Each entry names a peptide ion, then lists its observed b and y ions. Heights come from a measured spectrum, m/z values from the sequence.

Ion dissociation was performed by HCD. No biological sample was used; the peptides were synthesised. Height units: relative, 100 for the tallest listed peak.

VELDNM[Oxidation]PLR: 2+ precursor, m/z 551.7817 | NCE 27
175.119,11 (y1+)
229.118,100 (b2+)
288.203,1 (y2+)
323.671,4 (y5++)
342.202,6 (b3+)
381.184,2 (y6++)
385.256,36 (y3+)
437.726,34 (y7++)
457.229,4 (b4+)
502.247,6 (y8++)
532.291,8 (y4+)
646.334,22 (y5+)
718.308,3 (b6+)
761.361,45 (y6+)
874.445,96 (y7+)
1003.488,16 (y8+)

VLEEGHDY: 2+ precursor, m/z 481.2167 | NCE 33
182.081,15 (y1+)
213.160,51 (b2+)
297.108,5 (y2+)
342.202,3 (b3+)
431.682,4 (y7++)
434.167,41 (y3+)
491.188,43 (y4+)
620.231,41 (y5+)
749.274,100 (y6+)
862.358,54 (y7+)

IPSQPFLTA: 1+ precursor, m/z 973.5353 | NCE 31
191.103,8 (y2+)
211.144,22 (b2+)
298.176,17 (b3+)
304.187,14 (y3+)
426.235,78 (b4+)
451.255,4 (y4+)
523.287,8 (b5+)
548.308,100 (y5+)
670.356,57 (b6+)
676.366,4 (y6+)
783.440,18 (b7+)
860.451,15 (y8+)
884.488,5 (b8+)

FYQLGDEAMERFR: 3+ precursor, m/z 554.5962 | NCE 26
311.139,11 (b2+)
405.208,2 (y6++)
439.198,11 (b3+)
469.729,11 (y7++)
478.288,1 (y3+)
527.243,3 (y8++)
552.282,1 (b4+)
555.753,48 (y9++)
612.296,60 (y10++)
676.325,100 (y11++)
757.856,25 (y12++)

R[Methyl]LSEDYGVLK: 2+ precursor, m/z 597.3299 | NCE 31
147.113,42 (y1+)
260.197,50 (y2+)
359.265,3 (y3+)
389.690,2 (b6++)
416.287,4 (y4+)
418.201,10 (b7++)
467.735,3 (b8++)
500.283,3 (b4+)
579.350,34 (y5+)
615.310,60 (b5+)
694.377,2 (y6+)
778.373,4 (b6+)
835.394,68 (b7+)
910.452,3 (y8+)
934.463,100 (b8+)
1023.536,2 (y9+)
1047.547,44 (b9+)

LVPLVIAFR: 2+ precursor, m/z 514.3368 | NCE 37
175.119,11 (y1+)
213.160,11 (b2+)
310.213,19 (b3+)
322.187,4 (y2+)
393.224,16 (y3+)
408.261,12 (y7++)
423.297,4 (b4+)
506.309,48 (y4+)
605.377,100 (y5+)
718.461,42 (y6+)
815.514,52 (y7+)

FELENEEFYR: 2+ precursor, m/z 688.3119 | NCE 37
175.119,41 (y1+)
277.118,82 (b2+)
338.182,13 (y2+)
485.251,28 (y3+)
614.293,43 (y4+)
743.336,23 (y5+)
857.379,75 (y6+)
986.421,70 (y7+)
1099.505,100 (y8+)
1228.548,12 (y9+)

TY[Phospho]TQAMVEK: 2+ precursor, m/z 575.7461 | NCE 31
147.113,36 (y1+)
276.155,30 (y2+)
345.085,94 (b2+)
375.224,24 (y3+)
446.132,12 (b3+)
506.264,25 (y4+)
574.191,4 (b4+)
577.301,35 (y5+)
645.228,18 (b5+)
705.360,20 (y6+)
776.268,4 (b6+)
806.408,100 (y7+)
875.337,3 (b7+)
1049.437,23 (y8+)

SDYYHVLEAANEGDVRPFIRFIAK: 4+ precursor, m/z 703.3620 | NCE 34
147.113,13 (y1+)
203.066,18 (b2+)
218.150,3 (y2+)
333.630,2 (b5++)
366.130,11 (b3+)
383.164,4 (b6++)
416.264,9 (y10+++)
439.706,3 (b7++)
478.302,3 (y4+)
496.308,3 (y8++)
504.227,7 (b8++)
516.628,2 (y13+++)
539.746,5 (b9++)
554.642,4 (y14+++)
578.321,4 (y15+++)
623.893,100 (y10++)
666.252,30 (b5+)
681.406,6 (y11++)
709.917,48 (y12++)
761.418,11 (y20+++)
765.320,36 (b6+)
774.438,38 (y13++)
778.382,2 (b20+++)
831.460,71 (y14++)
865.099,3 (b22+++)
866.978,32 (y15++)
878.404,19 (b7+)
902.497,30 (y16++)
908.470,5 (y23+++)
967.018,19 (y17++)
991.609,11 (y8+)
1007.447,24 (b8+)
1023.560,25 (y18++)
1073.094,12 (y19++)
1078.484,18 (b9+)
1141.624,2 (y20++)
1149.521,9 (b10+)
1263.564,2 (b11+)

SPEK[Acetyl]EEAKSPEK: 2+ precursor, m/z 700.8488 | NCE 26
147.113,33 (y1+)
185.092,11 (b2+)
314.135,19 (b3+)
373.208,88 (y3+)
460.240,72 (y4+)
484.240,25 (b4+)
544.285,30 (y9++)
588.335,10 (y5+)
608.806,62 (y10++)
613.283,29 (b5+)
627.796,9 (b11++)
657.333,100 (y11++)
659.372,26 (y6+)
742.325,27 (b6+)
788.415,36 (y7+)
813.362,33 (b7+)
917.457,56 (y8+)
941.457,45 (b8+)
1028.490,55 (b9+)
1087.563,30 (y9+)
1216.606,12 (y10+)
1254.585,38 (b11+)

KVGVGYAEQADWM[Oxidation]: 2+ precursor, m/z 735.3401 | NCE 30
166.053,100 (y1+)
228.171,4 (b2+)
285.192,3 (b3+)
352.133,67 (y2+)
384.261,13 (b4+)
467.159,11 (y3+)
538.197,9 (y4+)
559.777,3 (b11++)
604.345,19 (b6+)
652.817,5 (b12++)
666.255,6 (y5+)
675.382,15 (b7+)
804.425,14 (b8+)
932.484,16 (b9+)
1003.521,19 (b10+)
1118.548,79 (b11+)
1304.627,21 (b12+)

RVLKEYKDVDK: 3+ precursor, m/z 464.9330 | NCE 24
147.113,29 (y1+)
361.208,14 (y3+)
384.200,43 (y6++)
516.795,29 (b8++)
623.843,100 (b10++)
626.398,29 (b5+)

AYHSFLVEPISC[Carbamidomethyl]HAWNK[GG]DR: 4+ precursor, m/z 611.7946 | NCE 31
175.119,7 (y1+)
290.146,2 (y2+)
323.667,1 (y4++)
360.179,1 (b6++)
372.167,4 (b3+)
409.713,1 (b7++)
452.225,1 (y6++)
459.199,4 (b4+)
474.235,2 (b8++)
499.905,24 (y11+++)
520.755,7 (y7++)
532.284,3 (y3+)
600.770,6 (y8++)
606.267,9 (b5+)
638.298,1 (b16+++)
644.286,36 (y9++)
646.327,9 (y4+)
700.828,16 (y10++)
719.351,37 (b6+)
749.354,100 (y11++)
813.876,6 (y12++)
818.420,18 (b7+)
832.406,12 (y5+)
863.410,3 (y13++)
903.443,11 (y6+)
947.462,7 (b8+)
1040.502,6 (y7+)
1200.533,2 (y8+)
1287.565,4 (y9+)

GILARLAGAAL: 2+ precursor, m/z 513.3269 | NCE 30
132.102,56 (y1+)
171.113,19 (b2+)
203.139,56 (y2+)
274.176,3 (y3+)
284.197,8 (b3+)
331.198,5 (y4+)
376.742,5 (b8++)
412.261,10 (b9++)
447.780,3 (b10++)
511.335,8 (b5+)
624.419,6 (b6+)
671.420,12 (y7+)
695.456,34 (b7+)
742.457,34 (y8+)
752.478,20 (b8+)
823.515,100 (b9+)
855.541,52 (y9+)
894.552,77 (b10+)